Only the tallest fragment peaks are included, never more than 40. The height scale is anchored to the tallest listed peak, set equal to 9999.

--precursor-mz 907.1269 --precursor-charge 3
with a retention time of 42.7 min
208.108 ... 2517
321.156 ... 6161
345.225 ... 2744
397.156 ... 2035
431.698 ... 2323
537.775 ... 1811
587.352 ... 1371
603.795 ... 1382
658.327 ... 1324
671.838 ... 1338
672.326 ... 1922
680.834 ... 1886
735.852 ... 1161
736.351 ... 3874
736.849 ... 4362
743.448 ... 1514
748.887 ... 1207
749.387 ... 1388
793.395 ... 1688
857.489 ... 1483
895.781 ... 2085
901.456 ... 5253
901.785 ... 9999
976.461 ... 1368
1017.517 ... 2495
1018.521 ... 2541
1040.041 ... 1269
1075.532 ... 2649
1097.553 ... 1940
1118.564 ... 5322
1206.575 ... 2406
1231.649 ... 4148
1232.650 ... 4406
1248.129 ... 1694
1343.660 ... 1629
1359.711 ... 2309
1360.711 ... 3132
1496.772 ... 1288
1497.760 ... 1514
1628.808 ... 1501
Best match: unidentified
Measured neutral mass: 2718.359 Da

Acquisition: The protease here was trypsin. Acquired on Q Exactive HF.